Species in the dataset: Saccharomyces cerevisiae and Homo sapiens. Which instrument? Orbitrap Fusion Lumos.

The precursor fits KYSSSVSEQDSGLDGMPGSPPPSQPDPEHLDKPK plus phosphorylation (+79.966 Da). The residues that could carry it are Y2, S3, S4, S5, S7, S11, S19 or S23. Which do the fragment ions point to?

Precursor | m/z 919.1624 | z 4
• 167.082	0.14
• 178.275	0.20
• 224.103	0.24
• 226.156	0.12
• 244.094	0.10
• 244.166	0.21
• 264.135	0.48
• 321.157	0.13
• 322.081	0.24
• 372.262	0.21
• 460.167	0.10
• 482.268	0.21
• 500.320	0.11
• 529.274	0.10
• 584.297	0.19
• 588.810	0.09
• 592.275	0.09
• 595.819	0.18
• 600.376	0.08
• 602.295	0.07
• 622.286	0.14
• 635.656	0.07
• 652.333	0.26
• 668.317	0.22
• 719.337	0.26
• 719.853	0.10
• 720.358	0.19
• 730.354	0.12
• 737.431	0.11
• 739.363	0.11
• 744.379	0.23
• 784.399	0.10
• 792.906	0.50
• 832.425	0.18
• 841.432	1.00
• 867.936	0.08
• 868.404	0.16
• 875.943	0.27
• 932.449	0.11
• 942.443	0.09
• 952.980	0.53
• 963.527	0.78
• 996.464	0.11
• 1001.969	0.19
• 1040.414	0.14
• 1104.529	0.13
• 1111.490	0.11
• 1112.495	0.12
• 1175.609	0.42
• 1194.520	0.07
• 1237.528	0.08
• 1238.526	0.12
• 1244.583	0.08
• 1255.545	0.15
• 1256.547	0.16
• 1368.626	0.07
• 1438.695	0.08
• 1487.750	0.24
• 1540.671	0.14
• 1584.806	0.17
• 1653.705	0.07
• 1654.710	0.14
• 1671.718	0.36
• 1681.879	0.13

y14²⁺ at 792.906, y15²⁺ at 841.432 and y13 at 1487.750 can be matched with the modification on S19, but not with it on S23. The observation of y18³⁺ at 668.317, y18²⁺ at 1001.969 and b16 at 1671.718 is consistent with S19 and inconsistent with S11. The observation of y18³⁺ at 668.317, y18²⁺ at 1001.969 and b16 at 1671.718 is consistent with S19 and inconsistent with S7. The modification resides on S19; written in full, KYSSSVSEQDSGLDGMPGS[+79.9663]PPPSQPDPEHLDKPK.

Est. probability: 99%
Annotated peaks:
244.166 y2
372.262 y3
600.376 y5
737.431 y6
963.527 y8
482.268 y8²⁺
1175.609 y10
1487.750 y13
744.379 y13²⁺
1584.806 y14
792.906 y14²⁺
841.432 y15²⁺
1001.969 y18²⁺
668.317 y18³⁺
652.333 b6
739.363 b7
868.404 b8
996.464 b9
1111.490 b10
1255.545 b12
1368.626 b13
1540.671 b15
1671.718 b16
226.156 y2-H2O
784.399 y14-NH3²⁺
832.425 y15-H2O²⁺
875.943 y16-H3PO4²⁺
952.980 y18-H3PO4²⁺
1104.529 y21-H3PO4²⁺
1237.528 b12-H2O
1653.705 b16-H2O
244.094 int(QD)
322.081 int(PGS[+79.9663])
460.167 int(SEQD)
592.275 int(PEHLD)
622.286 int(PPSQPD)
720.358 int(PEHLDK)
1112.495 b10 M+1
1238.526 b12-H2O M+1
1256.547 b12 M+1